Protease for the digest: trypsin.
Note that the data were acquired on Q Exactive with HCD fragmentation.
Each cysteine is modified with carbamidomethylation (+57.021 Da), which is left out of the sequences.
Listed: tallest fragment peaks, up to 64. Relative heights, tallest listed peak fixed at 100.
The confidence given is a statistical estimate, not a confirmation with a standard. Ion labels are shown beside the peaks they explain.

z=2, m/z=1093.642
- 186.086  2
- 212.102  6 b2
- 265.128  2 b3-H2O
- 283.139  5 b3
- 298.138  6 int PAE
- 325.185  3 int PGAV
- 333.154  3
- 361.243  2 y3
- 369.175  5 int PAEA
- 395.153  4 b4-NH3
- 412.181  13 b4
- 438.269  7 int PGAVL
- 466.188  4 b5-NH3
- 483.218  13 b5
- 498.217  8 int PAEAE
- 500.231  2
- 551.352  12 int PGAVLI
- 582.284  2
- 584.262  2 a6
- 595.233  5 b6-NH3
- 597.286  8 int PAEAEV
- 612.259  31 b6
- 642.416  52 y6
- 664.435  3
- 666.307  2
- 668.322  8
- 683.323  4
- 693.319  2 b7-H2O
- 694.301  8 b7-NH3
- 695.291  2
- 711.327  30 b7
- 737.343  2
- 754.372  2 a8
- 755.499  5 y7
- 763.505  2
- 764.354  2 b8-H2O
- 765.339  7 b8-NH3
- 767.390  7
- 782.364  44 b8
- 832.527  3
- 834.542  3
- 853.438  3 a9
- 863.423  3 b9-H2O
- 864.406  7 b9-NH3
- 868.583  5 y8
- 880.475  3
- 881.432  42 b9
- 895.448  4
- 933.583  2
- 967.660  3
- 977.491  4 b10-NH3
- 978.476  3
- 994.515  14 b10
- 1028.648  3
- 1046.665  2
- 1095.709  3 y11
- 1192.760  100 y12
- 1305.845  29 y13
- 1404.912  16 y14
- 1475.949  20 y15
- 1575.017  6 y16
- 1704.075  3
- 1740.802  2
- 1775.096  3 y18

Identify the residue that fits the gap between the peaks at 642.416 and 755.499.
Gap 113.083: leucine or isoleucine (L/I), residue mass 113.084.

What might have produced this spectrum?
NPAEAEVAVIPGAVLIPLATIK (0.99)

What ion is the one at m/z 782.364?
m/z 782.364 corresponds to b8, i.e. the first 8 residues (NPAEAEVA), charge 1+.

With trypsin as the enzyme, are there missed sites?
No missed cleavages.

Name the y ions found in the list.
y3, y6, y7, y8, y11, y12, y13, y14, y15, y16 and y18.